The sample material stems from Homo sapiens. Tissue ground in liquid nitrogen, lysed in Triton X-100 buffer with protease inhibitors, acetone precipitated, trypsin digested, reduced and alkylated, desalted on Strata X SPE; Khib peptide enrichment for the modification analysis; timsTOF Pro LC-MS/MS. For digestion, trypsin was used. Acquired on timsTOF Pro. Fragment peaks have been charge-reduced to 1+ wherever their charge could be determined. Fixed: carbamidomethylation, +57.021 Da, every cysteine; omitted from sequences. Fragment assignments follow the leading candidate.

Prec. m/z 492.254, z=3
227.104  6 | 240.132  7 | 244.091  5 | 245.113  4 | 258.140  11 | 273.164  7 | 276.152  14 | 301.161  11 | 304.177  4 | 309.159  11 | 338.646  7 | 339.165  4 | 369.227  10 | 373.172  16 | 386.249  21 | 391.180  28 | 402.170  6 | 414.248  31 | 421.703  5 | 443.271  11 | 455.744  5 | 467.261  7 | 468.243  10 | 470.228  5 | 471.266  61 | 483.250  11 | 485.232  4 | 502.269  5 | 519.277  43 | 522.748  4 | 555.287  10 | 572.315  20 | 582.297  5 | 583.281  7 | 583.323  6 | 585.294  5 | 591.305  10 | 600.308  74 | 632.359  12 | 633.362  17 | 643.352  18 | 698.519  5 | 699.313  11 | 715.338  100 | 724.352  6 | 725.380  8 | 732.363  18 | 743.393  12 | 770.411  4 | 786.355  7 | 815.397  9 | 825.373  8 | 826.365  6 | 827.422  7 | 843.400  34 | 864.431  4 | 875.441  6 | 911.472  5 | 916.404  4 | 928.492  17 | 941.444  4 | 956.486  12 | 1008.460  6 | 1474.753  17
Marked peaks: 244.091 [int(N(deam)Q)] | 258.140 [y2-H2O] | 273.164 [a3] | 276.152 [y2] | 301.161 [b3] | 373.172 [y3-H2O] | 386.249 [a4] | 391.180 [y3] | 414.248 [b4] | 443.271 [a5] | 470.228 [b9-NH3²⁺] | 471.266 [b5] | 519.277 [y4] | 522.748 [y9-NH3²⁺] | 572.315 [a6] | 582.297 [b6-H2O] | 583.281 [b6-NH3] | 591.305 [b11-H2O²⁺] | 600.308 [b6] | 632.359 [y5] | 715.338 [b7] | 743.393 [y6-NH3] | 815.397 [a8] | 825.373 [b8-H2O] | 826.365 [b8-NH3] | 843.400 [b8] | 875.441 [y7] | 956.486 [b9] | 1474.753 [precursor]
Best hit: RGSIGEN(deam)QIKDEK
Estimated confidence: high
Elemental formula: C60H103N19O24; Calculated mass: 1473.7423 Da; Intensity explained: 69%; Bond coverage: 9 of 12; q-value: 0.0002; Protein: Isoform 4 of Caldesmon (CALD1, Q05682-4); Position in protein: 200-212; Taxon: Homo sapiens; Precursor neutral mass: 1473.740 Da; Residues the ladder does not order: R1-S3, E12-K13